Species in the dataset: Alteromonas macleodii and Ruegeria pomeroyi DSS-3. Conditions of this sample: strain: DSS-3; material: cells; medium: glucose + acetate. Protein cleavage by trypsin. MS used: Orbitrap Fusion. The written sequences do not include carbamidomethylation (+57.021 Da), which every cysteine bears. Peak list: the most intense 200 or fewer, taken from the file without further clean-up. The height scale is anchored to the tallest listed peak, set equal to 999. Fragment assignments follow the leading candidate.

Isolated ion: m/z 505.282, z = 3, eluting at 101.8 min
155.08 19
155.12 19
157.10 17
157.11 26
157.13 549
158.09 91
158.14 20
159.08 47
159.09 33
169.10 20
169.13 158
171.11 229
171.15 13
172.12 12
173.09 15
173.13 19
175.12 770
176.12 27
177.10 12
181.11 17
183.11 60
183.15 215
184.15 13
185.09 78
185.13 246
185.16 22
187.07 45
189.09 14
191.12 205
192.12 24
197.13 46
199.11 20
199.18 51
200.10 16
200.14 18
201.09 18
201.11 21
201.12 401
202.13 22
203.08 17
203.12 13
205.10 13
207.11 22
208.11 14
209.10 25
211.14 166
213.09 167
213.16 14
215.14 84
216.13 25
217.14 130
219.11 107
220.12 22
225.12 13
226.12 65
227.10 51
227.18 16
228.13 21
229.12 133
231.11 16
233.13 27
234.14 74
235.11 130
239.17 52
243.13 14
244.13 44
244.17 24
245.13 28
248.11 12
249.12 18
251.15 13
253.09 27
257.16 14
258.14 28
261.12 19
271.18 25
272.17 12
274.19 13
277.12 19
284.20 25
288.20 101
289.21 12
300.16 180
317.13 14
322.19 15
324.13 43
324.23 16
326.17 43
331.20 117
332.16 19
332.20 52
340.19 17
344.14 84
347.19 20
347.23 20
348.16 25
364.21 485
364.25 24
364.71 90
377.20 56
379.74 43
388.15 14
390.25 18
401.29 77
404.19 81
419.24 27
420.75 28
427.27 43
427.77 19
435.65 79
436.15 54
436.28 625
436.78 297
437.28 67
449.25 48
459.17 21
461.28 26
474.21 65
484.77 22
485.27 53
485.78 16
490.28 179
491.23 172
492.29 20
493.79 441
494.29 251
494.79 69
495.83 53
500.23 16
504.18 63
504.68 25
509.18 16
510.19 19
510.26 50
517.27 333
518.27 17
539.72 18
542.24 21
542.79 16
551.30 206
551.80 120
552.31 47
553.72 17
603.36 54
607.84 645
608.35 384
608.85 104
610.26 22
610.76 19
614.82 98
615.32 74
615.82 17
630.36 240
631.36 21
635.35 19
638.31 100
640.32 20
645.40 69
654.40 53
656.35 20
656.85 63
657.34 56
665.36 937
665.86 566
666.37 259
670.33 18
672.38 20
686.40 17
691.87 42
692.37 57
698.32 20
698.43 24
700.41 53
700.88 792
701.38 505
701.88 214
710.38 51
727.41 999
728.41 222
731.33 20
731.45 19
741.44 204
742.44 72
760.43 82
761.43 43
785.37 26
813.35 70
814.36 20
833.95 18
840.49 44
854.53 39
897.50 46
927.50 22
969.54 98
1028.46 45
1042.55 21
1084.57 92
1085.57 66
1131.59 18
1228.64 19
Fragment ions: 175.12 y1, 288.20 y2, 401.29 y3, 379.74 y6^2, 436.28 y7^2, 493.79 y8^2, 551.30 y9^2, 607.84 y10^2, 665.36 y11^2, 700.88 y12^2, 185.13 b2, 300.16 b3, 157.11 y1-18, 158.09 y1-17, 271.18 y2-17, 654.40 y5-17, 741.44 y6-17, 854.53 y7-17, 427.27 y7-18^2, 427.77 y7-17^2, 969.54 y8-17, 485.27 y8-17^2, 1084.57 y9-17, 542.79 y9-17^2, 656.35 y11-18^2, 656.85 y11-17^2, 691.87 y12-18^2, 692.37 y12-17^2, 510.26 b5-18, 157.13 a2, 159.08 internal-AD-28, 173.13 internal-LS-28, 183.11 internal-LS-18, 187.07 internal-AD, 199.18 internal-LL-28, 201.12 internal-LS, 227.18 internal-LL, 229.12 internal-DL, 344.14 internal-DLD, 459.17 internal-DLDD, 158.14 a2 M+1, 176.12 y1 M+1, 202.13 internal-LS M+1, 289.21 y2 M+1, 436.78 y7^2 M+1, 437.28 y7^2 M+2, 485.78 y8-17^2 M+1, 494.29 y8^2 M+1, 494.79 y8^2 M+2, 551.80 y9^2 M+1, 552.31 y9^2 M+2, 608.35 y10^2 M+1, 608.85 y10^2 M+2, 657.34 y11-17^2 M+1, 665.86 y11^2 M+1, 666.37 y11^2 M+2, 701.38 y12^2 M+1, 701.88 y12^2 M+2, 742.44 y6-17 M+1, 1085.57 y9-17 M+1
Interpretation: LADLDDLSNRLLR
How sure: 99%
Could also be: none
Modified residues: none
Monoisotopic mass: 1512.8260 Da
Matched intensity: 57%
Protein: phosphoenolpyruvate--protein phosphotransferase (SPO3034, Q5LP18)
Position in protein: 303-315
Precursor neutral mass: 1512.824 Da